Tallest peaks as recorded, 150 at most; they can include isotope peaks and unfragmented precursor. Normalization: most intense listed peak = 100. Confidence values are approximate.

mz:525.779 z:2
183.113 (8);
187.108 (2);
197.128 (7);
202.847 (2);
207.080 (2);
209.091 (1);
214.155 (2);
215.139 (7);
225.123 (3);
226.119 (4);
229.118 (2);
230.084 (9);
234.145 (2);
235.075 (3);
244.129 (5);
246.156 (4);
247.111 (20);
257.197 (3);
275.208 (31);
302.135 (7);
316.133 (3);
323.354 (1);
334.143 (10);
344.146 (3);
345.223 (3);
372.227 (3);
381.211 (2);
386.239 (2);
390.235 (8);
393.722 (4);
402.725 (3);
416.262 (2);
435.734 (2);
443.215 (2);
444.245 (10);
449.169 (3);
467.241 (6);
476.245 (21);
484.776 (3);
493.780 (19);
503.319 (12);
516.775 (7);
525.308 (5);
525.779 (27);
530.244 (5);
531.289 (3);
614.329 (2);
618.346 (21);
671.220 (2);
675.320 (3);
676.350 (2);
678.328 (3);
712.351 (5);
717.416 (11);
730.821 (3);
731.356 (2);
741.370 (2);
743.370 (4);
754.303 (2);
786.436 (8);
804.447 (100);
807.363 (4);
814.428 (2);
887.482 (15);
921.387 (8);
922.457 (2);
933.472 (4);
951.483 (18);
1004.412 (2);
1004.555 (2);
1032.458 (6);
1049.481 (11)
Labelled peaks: 275.208 (y2+ +KK) | 390.235 (y3+ +D) | 503.319 (y4+ +I) | 618.346 (y5+ +D) | 717.416 (y6+ +V) | 804.447 (y7+ +S) | 402.725 (y7++) | 951.483 (y8+ +M(+15.99)) | 476.245 (y8++) | 247.111 (b2+ +VM(+15.99)) | 334.143 (b3+ +S) | 257.197 (y2-H2O+) | 372.227 (y3-H2O+) | 786.436 (y7-H2O+) | 393.722 (y7-H2O++) | 887.482 (y8-CH4SO+) | 933.472 (y8-H2O+) | 444.245 (y8-CH4SO++) | 467.241 (y8-H2O++) | 183.113 (b2-CH4SO+) | 316.133 (b3-H2O+) | 712.351 (b7-CH4SO+) | 493.780 (prec-CH4SO++) | 516.775 (prec-H2O++) | 525.779 (prec++) | 187.108 (internal SV) | 207.080 (internal M(+15.99)S-CO) | 229.118 (internal DI) | 235.075 (internal M(+15.99)S) | 244.129 (internal DK) | 302.135 (internal SVD) | 344.146 (internal DID) | 443.215 (internal VDID) | 449.169 (internal M(+15.99)SVD)
Ranked matches:
- VM(+15.99)SVDIDKK, probability 99%
Modifications: oxidation on M2
Molecular formula: C44H79N11O16S
Intensity explained: 76%
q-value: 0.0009
Protein's organism: Saccharomyces cerevisiae
Precursor neutral mass: 1049.543 Da
Residues whose order the peaks leave open: none

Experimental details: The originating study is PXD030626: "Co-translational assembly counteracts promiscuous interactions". In terms of species, the sample is from Saccharomyces cerevisiae. Experimental condition: material: affinity pull-down eluate. Protease used: trypsin. Which instrument? Orbitrap Fusion Lumos. Processing: isotope clusters collapsed and converted to charge 1; other peaks left as measured.